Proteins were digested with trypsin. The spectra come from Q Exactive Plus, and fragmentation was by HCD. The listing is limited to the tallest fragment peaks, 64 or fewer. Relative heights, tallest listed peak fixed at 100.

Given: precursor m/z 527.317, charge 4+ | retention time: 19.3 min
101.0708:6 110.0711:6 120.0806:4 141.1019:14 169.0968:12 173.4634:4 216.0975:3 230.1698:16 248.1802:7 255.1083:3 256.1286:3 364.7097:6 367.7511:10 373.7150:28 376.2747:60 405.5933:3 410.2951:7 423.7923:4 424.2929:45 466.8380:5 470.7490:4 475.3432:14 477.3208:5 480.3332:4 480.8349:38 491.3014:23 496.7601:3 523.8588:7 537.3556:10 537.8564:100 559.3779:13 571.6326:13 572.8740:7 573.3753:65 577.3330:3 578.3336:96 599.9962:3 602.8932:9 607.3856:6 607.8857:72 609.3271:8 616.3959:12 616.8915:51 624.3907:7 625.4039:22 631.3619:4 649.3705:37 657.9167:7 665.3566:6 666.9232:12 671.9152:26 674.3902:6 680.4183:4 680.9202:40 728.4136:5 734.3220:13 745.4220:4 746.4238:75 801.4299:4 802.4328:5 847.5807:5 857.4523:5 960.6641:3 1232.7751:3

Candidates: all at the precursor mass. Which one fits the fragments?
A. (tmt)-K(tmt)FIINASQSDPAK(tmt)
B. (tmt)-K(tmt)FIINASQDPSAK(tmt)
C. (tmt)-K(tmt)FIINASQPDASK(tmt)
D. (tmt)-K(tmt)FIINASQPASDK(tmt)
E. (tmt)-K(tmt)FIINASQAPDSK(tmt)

Selected: D, (tmt)-K(tmt)FIINASQPASDK(tmt).

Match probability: 99%
Matched peaks: y1+ = 376.27, y2+ = 491.30, y3+ = 578.33, y4+ = 649.37, y5+ = 746.42, y5++ = 373.72, b2++ = 367.75, b3+ = 847.58, b3++ = 424.29, b4+ = 960.66, b4++ = 480.83, b5++ = 537.86, b6++ = 573.38, b7+ = 1232.78, b7++ = 616.89, b8++ = 680.92, y4-H2O+ = 631.36, y5-H2O+ = 728.41, y5-H2O++ = 364.71, y6-NH3+ = 857.45, b7-H2O++ = 607.89, b8-H2O++ = 671.92, internal-PA-CO = 141.10, internal-PA = 169.10, internal-SQ = 216.10, internal-PAS = 256.13, imm(Q) = 101.07, imm(F) = 120.08, intact tag = 230.17